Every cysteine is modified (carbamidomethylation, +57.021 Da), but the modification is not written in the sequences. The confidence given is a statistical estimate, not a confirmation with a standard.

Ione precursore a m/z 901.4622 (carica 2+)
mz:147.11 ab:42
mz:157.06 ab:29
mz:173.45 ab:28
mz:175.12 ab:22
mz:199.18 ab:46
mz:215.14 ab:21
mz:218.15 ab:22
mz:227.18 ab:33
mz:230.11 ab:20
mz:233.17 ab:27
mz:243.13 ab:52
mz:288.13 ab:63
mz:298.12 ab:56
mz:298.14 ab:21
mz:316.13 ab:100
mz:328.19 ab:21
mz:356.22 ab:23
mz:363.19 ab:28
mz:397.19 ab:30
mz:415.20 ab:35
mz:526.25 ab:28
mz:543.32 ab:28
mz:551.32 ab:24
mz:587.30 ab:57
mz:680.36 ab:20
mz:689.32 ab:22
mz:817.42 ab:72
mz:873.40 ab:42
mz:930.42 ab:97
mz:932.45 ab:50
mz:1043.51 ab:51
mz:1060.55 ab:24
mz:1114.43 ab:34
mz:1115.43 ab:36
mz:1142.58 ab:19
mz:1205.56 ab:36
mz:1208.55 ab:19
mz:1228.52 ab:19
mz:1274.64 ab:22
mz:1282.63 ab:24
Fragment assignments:
147.11	y1
218.15	y2
288.13	a2
298.12	b2-H2O
316.13	b2
328.19	internal-VID
397.19	b3-H2O
415.20	b3
551.32	y5
680.36	y6
817.42	y7
932.45	y8
1043.51	y9-NH3
1060.55	y9
1142.58	y10-NH3
1274.64	y11
Best candidate: EWVIDVKDHEGYLAK, 99%
Molecular formula: C83H124N20O25
Calculated monoisotopic mass: 1800.9046 Da
Cleavages seen: 10 of 14
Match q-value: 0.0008
Stretches of unproven order: E1-W2, D5-V6, G11-L13

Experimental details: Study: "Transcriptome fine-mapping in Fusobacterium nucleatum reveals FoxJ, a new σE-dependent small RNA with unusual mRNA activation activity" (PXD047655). Biological source: Fusobacterium nucleatum subsp. nucleatum ATCC 23726. Cleavage enzyme: trypsin. Fragmentation: HCD; instrument: Orbitrap Fusion.